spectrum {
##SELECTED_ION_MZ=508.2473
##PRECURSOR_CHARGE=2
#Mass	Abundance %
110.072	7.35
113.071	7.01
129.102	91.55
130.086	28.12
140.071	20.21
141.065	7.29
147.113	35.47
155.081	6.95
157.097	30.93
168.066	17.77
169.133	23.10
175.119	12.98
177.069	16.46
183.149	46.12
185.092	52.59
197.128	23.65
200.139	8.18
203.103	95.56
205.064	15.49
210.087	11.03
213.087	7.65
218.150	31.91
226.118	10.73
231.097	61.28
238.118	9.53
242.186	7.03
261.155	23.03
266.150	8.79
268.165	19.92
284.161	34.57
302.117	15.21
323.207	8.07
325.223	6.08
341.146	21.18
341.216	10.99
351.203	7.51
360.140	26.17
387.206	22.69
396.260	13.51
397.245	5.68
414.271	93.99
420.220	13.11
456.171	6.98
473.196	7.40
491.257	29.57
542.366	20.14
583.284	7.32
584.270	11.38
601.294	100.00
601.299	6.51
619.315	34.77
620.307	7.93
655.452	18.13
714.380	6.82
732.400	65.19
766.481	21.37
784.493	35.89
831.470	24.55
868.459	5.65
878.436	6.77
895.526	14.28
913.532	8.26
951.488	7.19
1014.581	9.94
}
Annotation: {"y1 +K": 147.113, "y2 +N": 261.155, "y6": 601.294, "y7 +I": 714.380, "y9 +GP": 868.459, "b2 +M[Oxidation]G": 205.064, "b3 +P": 302.117, "y1-18": 129.102, "y1-17": 130.086, "y6-18": 583.284, "y6-17": 584.270, "b2-64": 141.065, "b3-64": 238.118, "b4-64": 351.203, "a2": 177.069}
Candidates, best first:
  M[Oxidation]GPIPGADNK (confidence 0.99)
Mods: oxidation on M1 | Molecular formula: C42H70N12O15S | Calculated mass: 1014.4804 Da | Precursor mass error: -0.4 ppm | Intensity explained: 26% | Order not shown by the fragments: P5-D8

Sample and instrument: Organisms in this study: Spodoptera frugiperda and Trichoplusia ni. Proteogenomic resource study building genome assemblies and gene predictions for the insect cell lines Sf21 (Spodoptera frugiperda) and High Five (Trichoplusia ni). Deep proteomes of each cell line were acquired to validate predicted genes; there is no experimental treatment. The sample: strain: Sf21; material: cells; extract: tryptic peptides, high pH reversed-phase prefractionated; method: MaxQuant Andromeda peak list, HCD FTMS. Protease: trypsin. These are deconvoluted peaks, so an ion of higher charge, the precursor included, can appear at its 1+ m/z.